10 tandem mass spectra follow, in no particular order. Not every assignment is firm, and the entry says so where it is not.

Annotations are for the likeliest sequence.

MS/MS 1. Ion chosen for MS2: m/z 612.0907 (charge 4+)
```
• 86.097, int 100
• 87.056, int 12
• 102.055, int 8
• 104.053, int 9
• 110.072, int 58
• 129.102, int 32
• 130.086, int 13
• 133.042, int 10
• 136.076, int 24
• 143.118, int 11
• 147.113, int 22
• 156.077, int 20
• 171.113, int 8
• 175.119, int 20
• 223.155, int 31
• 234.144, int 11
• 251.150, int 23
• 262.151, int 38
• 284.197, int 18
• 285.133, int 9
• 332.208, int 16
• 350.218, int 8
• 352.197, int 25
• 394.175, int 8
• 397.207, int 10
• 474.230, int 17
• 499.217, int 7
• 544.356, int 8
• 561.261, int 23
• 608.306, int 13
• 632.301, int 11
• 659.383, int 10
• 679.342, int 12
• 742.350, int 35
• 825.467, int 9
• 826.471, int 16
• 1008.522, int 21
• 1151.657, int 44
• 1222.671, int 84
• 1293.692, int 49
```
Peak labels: 86.097 (imm. L/I), 1222.671 (prec++), 110.072 (imm. H), 1293.692 (b12), 1151.657 (y10), 223.155 (a2), 251.150 (b2), 175.119 (y1), 332.208 (b3-H2O), 608.306 (PPLNAD internal), 87.056 (imm. N), 659.383 (y5), 397.207 (PTTP internal), 102.055 (imm. E), 350.218 (b3), 544.356 (y4)
Possible sequences:
  HIVPTTPIEHPAPPLNADLQKR via the M+1 peak - 0.90
Mods: none
Calculated mass: 2443.3336 Da

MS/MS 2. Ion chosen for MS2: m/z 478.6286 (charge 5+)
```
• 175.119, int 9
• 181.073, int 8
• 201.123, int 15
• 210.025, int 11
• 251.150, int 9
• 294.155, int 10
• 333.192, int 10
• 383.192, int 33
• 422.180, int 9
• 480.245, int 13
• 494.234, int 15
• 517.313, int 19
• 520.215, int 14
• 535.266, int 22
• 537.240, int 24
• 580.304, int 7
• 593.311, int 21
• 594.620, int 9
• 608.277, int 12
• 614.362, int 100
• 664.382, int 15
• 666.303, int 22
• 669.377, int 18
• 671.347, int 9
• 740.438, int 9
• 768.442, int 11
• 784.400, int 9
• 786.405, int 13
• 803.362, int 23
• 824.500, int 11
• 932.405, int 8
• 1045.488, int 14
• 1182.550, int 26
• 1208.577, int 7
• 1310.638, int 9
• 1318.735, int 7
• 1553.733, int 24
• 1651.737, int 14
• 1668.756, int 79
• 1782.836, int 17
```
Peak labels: 1668.756 (y13), 1182.550 (y9), 537.240 (b4), 1553.733 (y12), 803.362 (y6), 535.266 (y4), 666.303 (y5), 201.123 (LS internal), 1045.488 (y8), 520.215 (b4-NH3), 1651.737 (y13-NH3), 608.277 (b5), 294.155 (b2), 175.119 (y1), 422.180 (y3), 1310.638 (y10), 594.620 (y14+++), 251.150 (HL internal), 932.405 (y7), 181.073 (b1)
Possible sequences:
  (carb)-HLQDAIDNEKHLEHMLSC(cam)R - 0.90
Mods: carbamylation on the N-terminus and carbamidomethylation on C18
Calculated mass: 2388.1063 Da
Error: +0.1 ppm

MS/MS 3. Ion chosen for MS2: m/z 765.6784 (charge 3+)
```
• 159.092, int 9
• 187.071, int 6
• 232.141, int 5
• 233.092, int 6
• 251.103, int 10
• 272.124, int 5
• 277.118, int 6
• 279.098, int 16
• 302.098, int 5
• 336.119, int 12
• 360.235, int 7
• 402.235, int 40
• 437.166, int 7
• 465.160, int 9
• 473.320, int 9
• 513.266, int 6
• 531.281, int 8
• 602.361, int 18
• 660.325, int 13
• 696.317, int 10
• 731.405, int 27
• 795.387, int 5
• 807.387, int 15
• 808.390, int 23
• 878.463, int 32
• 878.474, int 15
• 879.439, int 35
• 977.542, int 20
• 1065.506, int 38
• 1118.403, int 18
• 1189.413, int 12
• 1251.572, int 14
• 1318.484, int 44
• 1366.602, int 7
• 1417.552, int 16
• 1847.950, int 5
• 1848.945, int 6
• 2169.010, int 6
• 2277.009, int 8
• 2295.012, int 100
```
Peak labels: 2295.012 (prec), 1318.484 (b11), 731.405 (y6), 977.542 (y8), 1118.403 (b9), 602.361 (y5), 1417.552 (b12), 878.474 (y7), 473.320 (y4), 360.235 (y3), 232.141 (y2)
Possible sequences:
  C(pyrocam)ETNTREEDAEVFEELKGR - 0.35
  other - 0.65

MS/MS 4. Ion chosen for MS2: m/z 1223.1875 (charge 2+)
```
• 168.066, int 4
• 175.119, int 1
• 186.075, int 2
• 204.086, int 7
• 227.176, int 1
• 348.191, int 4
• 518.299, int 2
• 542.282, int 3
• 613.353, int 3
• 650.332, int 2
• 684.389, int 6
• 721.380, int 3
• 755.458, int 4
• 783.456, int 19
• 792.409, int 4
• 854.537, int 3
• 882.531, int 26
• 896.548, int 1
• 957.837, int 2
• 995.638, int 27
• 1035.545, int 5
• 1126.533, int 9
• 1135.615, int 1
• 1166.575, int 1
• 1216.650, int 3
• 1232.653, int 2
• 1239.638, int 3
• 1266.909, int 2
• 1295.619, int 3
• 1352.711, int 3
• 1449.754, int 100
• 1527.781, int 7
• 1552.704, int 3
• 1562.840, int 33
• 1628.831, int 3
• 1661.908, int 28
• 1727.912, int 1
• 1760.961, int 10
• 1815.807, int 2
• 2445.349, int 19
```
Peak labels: 1449.754 (y12), 1562.840 (y13), 1661.908 (y14), 882.531 (b8), 783.456 (b7), 1760.961 (y15), 1126.533 (y9), 684.389 (b6), 613.353 (b5), 1239.638 (y10), 854.537 (a8), 1352.711 (y11), 227.176 (LL internal), 1135.615 (b20++), 175.119 (y1)
Possible sequences:
  KLLEEAVVLPLLMPDYFQGIR via the M+1 peak - 0.90
Mods: none
Calculated mass: 2443.3549 Da

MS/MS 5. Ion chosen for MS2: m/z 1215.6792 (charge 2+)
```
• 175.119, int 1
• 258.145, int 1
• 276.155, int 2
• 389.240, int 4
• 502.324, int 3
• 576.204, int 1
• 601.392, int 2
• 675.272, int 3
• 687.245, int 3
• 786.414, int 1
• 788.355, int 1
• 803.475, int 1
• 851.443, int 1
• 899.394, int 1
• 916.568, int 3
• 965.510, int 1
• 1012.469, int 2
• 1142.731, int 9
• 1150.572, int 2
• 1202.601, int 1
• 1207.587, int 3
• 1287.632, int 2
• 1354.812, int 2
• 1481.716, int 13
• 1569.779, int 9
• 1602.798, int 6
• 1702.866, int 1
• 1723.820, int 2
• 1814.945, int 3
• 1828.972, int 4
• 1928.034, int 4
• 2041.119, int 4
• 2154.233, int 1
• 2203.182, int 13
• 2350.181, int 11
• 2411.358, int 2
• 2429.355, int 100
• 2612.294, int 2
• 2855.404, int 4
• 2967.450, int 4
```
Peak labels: 2429.355 (prec), 2203.182 (y19), 1142.731 (b10), 2041.119 (b18), 1928.034 (b17), 389.240 (y3), 1828.972 (b16), 916.568 (b8), 687.245 (PDETED internal), 502.324 (y4), 1287.632 (y11), 601.392 (y5), 1354.812 (b12), 276.155 (y2), 258.145 (y2-H2O), 803.475 (b7)
Possible sequences:
  LLPPRPEIIIPDETEDVILEK via the M+1 peak - 0.90
Mods: none
Calculated mass: 2428.3465 Da

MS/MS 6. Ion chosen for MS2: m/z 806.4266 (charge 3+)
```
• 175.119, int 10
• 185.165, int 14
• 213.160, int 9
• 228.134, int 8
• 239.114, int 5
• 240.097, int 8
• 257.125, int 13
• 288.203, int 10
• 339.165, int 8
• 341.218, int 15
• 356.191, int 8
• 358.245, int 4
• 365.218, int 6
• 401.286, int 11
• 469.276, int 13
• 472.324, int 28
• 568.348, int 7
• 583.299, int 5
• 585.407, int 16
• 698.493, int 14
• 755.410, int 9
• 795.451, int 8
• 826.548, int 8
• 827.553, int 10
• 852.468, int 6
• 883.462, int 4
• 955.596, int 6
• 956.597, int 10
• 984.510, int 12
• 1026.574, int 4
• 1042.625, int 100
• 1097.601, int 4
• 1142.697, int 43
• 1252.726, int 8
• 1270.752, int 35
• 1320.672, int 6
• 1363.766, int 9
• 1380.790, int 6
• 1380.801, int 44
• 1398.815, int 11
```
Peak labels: 984.510 (y9), 755.410 (y7), 795.451 (b7), 1320.672 (b13), 852.468 (b8), 365.218 (y3), 583.299 (b5), 883.462 (y8), 1097.601 (y10)
Possible sequences:
  (carb)-VVGFHVLGPNAGEITQGYAVAFK - 0.35
  other - 0.65

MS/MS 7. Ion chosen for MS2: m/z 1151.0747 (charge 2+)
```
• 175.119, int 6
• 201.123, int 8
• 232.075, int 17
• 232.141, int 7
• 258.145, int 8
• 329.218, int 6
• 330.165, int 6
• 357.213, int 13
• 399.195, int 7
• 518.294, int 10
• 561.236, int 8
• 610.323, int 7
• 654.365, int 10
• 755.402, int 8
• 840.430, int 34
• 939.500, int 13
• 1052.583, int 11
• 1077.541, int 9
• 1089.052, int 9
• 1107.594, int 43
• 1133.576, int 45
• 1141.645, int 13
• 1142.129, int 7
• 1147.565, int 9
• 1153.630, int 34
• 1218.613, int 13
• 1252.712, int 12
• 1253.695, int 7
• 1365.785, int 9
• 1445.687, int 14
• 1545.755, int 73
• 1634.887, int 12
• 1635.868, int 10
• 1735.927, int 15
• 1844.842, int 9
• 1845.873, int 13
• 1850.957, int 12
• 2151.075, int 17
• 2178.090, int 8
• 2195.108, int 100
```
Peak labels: 1545.755 (y15), 1845.873 (y18), 1218.613 (y12), 357.213 (b4), 518.294 (y5), 258.145 (b3), 201.123 (b2), 610.323 (b7-H2O), 329.218 (a4)
Possible sequences:
  TVGVVGN(deam)QPTEAAGC(cam)LDINASVK - 0.55
  TVGVVGNQ(deam)PTEAAGC(cam)LDINASVK - 0.30
  TVGVVGNQPTEAAGC(cam)LDINASVK via the M+1 peak - 0.05

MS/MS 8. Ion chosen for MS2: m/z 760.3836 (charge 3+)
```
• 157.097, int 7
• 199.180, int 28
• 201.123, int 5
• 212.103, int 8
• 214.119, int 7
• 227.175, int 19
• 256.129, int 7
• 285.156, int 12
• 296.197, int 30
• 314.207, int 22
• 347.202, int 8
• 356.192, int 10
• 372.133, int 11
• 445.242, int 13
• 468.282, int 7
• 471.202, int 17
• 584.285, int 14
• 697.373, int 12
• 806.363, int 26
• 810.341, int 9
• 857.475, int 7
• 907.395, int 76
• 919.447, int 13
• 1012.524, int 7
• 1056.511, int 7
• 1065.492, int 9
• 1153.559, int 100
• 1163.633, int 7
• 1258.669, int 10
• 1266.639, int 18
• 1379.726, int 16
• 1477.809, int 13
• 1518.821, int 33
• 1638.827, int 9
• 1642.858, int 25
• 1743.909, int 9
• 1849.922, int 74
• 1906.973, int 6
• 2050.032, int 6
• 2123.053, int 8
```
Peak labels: 907.395 (y8), 1266.639 (y11), 584.285 (y10++), 445.242 (FIPS internal), 1258.669 (b12), 810.341 (y7), 157.097 (a2), 256.129 (b3), 468.282 (b5), 1012.524 (b10)
Possible sequences:
  SPALVVDKDSVFIPSGWDSMK via the M+1 peak - 0.85
  other - 0.15
Mods: none
Calculated mass: 2277.1351 Da

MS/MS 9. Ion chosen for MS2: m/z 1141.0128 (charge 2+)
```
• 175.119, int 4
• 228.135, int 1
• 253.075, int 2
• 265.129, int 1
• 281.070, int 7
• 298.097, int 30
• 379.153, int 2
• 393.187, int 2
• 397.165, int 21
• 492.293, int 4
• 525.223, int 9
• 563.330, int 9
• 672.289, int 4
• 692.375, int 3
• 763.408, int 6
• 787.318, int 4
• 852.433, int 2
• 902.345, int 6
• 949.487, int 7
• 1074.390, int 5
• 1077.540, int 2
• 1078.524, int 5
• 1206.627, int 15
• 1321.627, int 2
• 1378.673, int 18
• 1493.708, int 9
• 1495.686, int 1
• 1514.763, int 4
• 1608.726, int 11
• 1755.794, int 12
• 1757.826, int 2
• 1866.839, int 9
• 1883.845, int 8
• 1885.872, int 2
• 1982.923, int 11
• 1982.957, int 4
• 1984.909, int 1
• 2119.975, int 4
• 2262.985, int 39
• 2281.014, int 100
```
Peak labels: 298.097 (b2), 397.165 (b3), 1378.673 (y12), 1206.627 (y10), 1755.794 (y15), 1982.923 (y17), 1608.726 (y14), 1493.708 (y13), 563.330 (y5), 1866.839 (y16-NH3), 525.223 (b4), 1883.845 (y16), 949.487 (y8), 902.345 (b7), 763.408 (y7), 1074.390 (b9), 1078.524 (y9), 787.318 (b6), 2119.975 (y18), 672.289 (b5), 175.119 (y1), 492.293 (y4), 692.375 (y6), 379.153 (b3-H2O), 228.135 (VQ internal)
Possible sequences:
  C(cam)HVQFDDGDKEWAEAGFIR via the M+1 peak - 0.99
Mods: carbamidomethylation on C1
Calculated mass: 2279.0066 Da

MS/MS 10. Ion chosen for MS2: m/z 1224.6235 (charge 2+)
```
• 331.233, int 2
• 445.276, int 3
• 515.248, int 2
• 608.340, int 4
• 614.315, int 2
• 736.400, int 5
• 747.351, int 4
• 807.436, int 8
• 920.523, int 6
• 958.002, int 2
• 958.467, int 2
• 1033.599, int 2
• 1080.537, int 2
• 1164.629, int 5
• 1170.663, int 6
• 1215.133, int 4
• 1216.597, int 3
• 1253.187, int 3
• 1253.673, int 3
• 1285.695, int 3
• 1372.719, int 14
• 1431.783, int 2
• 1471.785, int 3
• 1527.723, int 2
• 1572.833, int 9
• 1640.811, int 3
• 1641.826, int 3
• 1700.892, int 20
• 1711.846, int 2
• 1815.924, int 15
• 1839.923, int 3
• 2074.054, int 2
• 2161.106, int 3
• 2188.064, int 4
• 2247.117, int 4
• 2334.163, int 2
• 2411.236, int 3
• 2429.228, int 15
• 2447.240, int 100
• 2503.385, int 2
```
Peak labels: 2447.240 (prec), 1700.892 (y16), 1815.924 (y17), 1372.719 (y12), 1572.833 (y14), 807.436 (y7), 920.523 (y8), 1170.663 (y10), 736.400 (y6), 608.340 (y5), 2247.117 (y22), 2188.064 (b22), 747.351 (b8), 1215.133 (prec-H2O++), 1641.826 (b17 M+1), 1471.785 (y13), 1285.695 (y11), 1640.811 (b17), 445.276 (y4), 1839.923 (b19), 614.315 (b7-H2O), 331.233 (y3), 515.248 (b6-H2O), 1033.599 (y9), 1527.723 (b16), 2334.163 (y23), 958.002 (y18++), 1711.846 (b18), 1080.537 (y21++)
Possible sequences:
  LSSSGTVDGATVSDHLLAQYNAIK via the M+1 peak - 0.99
Mods: none
Calculated mass: 2446.2340 Da

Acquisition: The sample material stems from Nematostella vectensis. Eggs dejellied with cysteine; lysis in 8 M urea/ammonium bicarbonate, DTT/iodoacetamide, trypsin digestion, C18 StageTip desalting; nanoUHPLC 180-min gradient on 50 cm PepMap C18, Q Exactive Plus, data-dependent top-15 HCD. Proteins were proteolysed with trypsin. These are deconvoluted peaks, so an ion of higher charge, the precursor included, can appear at its 1+ m/z.